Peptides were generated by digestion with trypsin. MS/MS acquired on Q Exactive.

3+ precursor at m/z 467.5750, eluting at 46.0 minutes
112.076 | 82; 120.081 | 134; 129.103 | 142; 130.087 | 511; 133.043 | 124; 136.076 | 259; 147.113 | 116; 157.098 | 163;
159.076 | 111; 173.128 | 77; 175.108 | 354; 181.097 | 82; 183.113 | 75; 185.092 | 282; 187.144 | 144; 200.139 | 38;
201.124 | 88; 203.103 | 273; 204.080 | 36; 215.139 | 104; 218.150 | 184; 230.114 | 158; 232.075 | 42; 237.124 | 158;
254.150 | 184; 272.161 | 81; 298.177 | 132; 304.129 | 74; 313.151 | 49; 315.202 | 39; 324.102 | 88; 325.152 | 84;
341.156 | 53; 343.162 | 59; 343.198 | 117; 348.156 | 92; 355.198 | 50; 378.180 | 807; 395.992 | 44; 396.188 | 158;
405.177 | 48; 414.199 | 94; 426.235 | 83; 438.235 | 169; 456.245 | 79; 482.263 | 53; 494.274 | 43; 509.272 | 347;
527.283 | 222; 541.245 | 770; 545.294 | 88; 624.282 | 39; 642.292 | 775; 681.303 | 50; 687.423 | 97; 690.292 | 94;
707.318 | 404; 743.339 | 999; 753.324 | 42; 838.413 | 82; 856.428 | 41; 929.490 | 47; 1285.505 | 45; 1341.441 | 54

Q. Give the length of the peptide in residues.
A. It contains 13 residues.

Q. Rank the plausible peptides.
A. TTLSAAITTYC(+57.02)AK
Est. probability: 99%

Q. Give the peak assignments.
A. y6 = 743.34; y3 = 378.18; y5 = 642.29; y4 = 541.25; y1-NH3 = 130.09; a2 = 175.11; b2-H2O = 185.09; b2 = 203.10; immonium Y = 136.08; b6-H2O = 527.28; y2 = 218.15; int. LSA-H2O = 254.15; int. SAA = 230.11; int. TL-CO = 187.14; y1-H2O = 129.10; b3-H2O = 298.18; immonium C(cam) = 133.04; int. LSAA = 343.20; y1 = 147.11; int. SA = 159.08; int. TL = 215.14; y2-NH3 = 201.12; b6 = 545.29; int. YC(+57.02) = 324.10; y7-H2O = 838.41; int. LSA = 272.16; b5-H2O = 456.25; int. C(+57.02)A = 232.08; y7 = 856.43; y5-H2O = 624.28; y2-H2O = 200.14; int. C(+57.02)A-CO = 204.08